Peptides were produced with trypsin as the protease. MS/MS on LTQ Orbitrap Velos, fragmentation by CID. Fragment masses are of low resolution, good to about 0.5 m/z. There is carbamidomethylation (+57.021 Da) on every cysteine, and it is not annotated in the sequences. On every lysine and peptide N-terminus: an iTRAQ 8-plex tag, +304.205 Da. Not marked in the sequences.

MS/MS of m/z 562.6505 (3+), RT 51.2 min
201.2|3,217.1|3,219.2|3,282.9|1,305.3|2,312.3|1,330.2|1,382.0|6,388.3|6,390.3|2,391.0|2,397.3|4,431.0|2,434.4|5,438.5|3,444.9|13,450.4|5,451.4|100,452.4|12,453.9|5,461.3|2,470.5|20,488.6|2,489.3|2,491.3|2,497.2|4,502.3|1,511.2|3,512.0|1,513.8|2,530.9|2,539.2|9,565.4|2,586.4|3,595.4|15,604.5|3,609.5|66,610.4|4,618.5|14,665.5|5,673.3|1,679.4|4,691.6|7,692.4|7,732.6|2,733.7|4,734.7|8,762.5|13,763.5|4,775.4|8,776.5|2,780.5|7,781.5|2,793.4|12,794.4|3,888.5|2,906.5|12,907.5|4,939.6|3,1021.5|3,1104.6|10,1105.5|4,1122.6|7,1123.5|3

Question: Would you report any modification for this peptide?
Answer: The answer is no.

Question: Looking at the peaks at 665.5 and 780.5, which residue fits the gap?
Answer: The interval measures 115.0 and matches aspartate (D), residue mass 115.0.

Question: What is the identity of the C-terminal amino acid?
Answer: K, that is, lysine.

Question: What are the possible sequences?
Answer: EEETLDTIK
Estimated confidence: high, 99%
Lower-ranked matches: -

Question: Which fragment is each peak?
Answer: 388.3 = b4-H2O++ | 397.3 = b4++ | 444.9 = b5-H2O++ | 451.4 = y1 | 452.4 = y1 isotope | 453.9 = b5++ | 609.5 = b8-H2O++ | 665.5 = y3 | 762.5 = y4-H2O | 775.4 = b4-H2O | 776.5 = b4-H2O isotope | 780.5 = y4 | 781.5 = y4 isotope | 793.4 = b4 | 794.4 = b4 isotope | 888.5 = b5-H2O | 906.5 = b5 | 907.5 = b5 isotope | 1021.5 = b6 | 1104.6 = b7-H2O | 1105.5 = b7-H2O isotope | 1122.6 = b7 | 1123.5 = b7 isotope

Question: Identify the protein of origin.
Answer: RNA helicase (Ddx19b, A0A8I6GAE6, Rattus norvegicus), residues 313 to 321; number of other genes with the same peptide: 4.